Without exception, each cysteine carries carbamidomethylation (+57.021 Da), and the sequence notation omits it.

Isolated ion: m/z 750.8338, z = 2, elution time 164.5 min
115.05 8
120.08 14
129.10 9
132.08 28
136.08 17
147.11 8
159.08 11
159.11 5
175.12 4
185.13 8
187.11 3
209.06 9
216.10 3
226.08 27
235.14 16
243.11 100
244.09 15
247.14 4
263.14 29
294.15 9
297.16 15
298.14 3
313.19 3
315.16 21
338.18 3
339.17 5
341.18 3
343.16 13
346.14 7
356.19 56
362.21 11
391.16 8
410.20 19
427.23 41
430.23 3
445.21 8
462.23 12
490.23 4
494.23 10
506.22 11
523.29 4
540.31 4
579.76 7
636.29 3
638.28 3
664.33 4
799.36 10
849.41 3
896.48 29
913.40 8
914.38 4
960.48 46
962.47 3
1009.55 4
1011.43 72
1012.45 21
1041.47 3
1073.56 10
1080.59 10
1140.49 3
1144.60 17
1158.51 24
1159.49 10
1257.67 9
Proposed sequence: GN(+0.98)AVFPDYTSESGR (prob. 0.98)
Modifications: deamidation on N2
Molecular formula: C64H93N17O25
Mass error: +0.1 ppm
Share of listed intensity explained: 30%
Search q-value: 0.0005
Protein match: P-type domain-containing protein (TRIADDRAFT_25103, B3RWC4)
Position in protein: 1351-1364
Residues whose order the peaks leave open: G1-A3, T9-G13
Identified fragments:
115.05 8 n/a
120.08 14 imm. F
129.10 9 n/a
132.08 28 n/a
136.08 17 imm. Y
147.11 8 n/a
159.08 11 n/a
159.11 5 n/a
175.12 4 y1
185.13 8 n/a
187.11 3 n/a
209.06 9 n/a
216.10 3 a3
226.08 27 b3-H2O
235.14 16 n/a
243.11 100 n/a
244.09 15 b3
247.14 4 n/a
263.14 29 n/a
294.15 9 n/a
297.16 15 n/a
298.14 3 n/a
313.19 3 n/a
315.16 21 a4
338.18 3 n/a
339.17 5 n/a
341.18 3 n/a
343.16 13 b4
346.14 7 n/a
356.19 56 n/a
362.21 11 n/a
391.16 8 n/a
410.20 19 n/a
427.23 41 n/a
430.23 3 n/a
445.21 8 n/a
462.23 12 a5
490.23 4 b5
494.23 10 n/a
506.22 11 y9²⁺
523.29 4 n/a
540.31 4 n/a
579.76 7 y10²⁺
636.29 3 y6
638.28 3 n/a
664.33 4 n/a
799.36 10 y7
849.41 3 n/a
896.48 29 n/a
913.40 8 n/a
914.38 4 y8
960.48 46 n/a
962.47 3 n/a
1009.55 4 n/a
1011.43 72 y9
1012.45 21 n/a
1041.47 3 n/a
1073.56 10 n/a
1080.59 10 n/a
1140.49 3 y10-H2O
1144.60 17 n/a
1158.51 24 y10
1159.49 10 n/a
1257.67 9 n/a

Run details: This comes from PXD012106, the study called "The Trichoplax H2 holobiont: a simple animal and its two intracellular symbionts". In terms of species, the sample is from Trichoplax sp. H2. The sample was digested using trypsin. MS/MS on Q Exactive, fragmentation by HCD.